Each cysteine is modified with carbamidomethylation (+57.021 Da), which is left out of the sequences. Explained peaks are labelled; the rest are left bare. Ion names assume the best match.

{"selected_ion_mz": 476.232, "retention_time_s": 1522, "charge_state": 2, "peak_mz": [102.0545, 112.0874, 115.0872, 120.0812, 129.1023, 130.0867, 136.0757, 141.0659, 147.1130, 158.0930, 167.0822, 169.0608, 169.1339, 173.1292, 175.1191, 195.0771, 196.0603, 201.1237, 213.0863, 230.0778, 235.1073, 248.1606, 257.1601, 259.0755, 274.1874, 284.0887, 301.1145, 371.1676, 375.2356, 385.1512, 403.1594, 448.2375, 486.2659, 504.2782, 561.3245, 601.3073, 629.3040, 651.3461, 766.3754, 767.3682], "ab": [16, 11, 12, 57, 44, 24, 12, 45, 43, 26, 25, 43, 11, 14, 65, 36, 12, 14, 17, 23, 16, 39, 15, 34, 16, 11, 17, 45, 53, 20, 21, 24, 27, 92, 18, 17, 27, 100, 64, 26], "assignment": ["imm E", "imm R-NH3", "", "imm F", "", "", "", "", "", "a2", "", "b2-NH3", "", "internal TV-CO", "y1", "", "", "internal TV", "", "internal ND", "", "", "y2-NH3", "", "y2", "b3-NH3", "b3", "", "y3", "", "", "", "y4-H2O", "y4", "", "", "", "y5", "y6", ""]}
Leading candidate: ANDFETVR, 99%
Modified residues: none
Theoretical neutral mass: 950.4458 Da
Bond coverage: 6 of 7
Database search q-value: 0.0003
Protein: Acyl carrier protein (acpP, S6A1P2)
Residues: 60-67
Measured neutral mass: 950.449 Da

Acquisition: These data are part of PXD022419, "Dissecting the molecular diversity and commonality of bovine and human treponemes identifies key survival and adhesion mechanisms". Sample conditions: organism: Treponema pedis; material: cell pellet. enzyme=trypsin. Note that the instrument was Q Exactive.